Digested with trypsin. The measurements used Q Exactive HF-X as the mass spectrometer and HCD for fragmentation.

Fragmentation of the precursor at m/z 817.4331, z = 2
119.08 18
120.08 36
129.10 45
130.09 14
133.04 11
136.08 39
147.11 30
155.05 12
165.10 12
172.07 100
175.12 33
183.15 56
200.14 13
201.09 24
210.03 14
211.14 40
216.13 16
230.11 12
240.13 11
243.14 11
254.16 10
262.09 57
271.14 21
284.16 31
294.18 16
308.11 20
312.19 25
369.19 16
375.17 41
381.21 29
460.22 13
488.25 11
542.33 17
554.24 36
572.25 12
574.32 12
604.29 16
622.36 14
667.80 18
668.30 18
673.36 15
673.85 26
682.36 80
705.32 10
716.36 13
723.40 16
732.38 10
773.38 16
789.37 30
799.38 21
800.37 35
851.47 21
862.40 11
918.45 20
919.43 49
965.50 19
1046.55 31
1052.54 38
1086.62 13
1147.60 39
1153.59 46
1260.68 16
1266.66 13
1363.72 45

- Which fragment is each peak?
  m/z 147.11: y1 +K
m/z 294.18: y2 +F
m/z 381.21: y3 +S
m/z 622.36: y6 +GAI
m/z 723.40: y7 +T
m/z 851.47: y9 +GA
m/z 965.50: y10 +N
m/z 1052.54: y11 +S
m/z 1153.59: y12 +T
m/z 1266.66: y13 +L
m/z 1363.72: y14 +P
m/z 682.36: y14^2+
m/z 172.07: b2 +GN
m/z 271.14: b3 +V
m/z 129.10: y1-H2O
m/z 130.09: y1-NH3
m/z 673.36: y14-H2O^2+
m/z 673.85: y14-NH3^2+
m/z 155.05: b2-NH3
m/z 243.14: a3
m/z 230.11: int. GAT
m/z 312.19: int. PLT
m/z 120.08: Imm-F

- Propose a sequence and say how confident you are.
  GNVPLTSNGATGAISFK
Assignment confidence: high
Close rivals: none close

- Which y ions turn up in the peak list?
  y1, y2, y3, y6, y7, y9, y10, y11, y12, y13 and y14.

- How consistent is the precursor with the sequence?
  +2.8 ppm, based on a calculated m/z of 817.4308.

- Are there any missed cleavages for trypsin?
  None present.

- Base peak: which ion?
  That's b2 at m/z 172.07, in other words the first 2 residues (GN), charge 1+.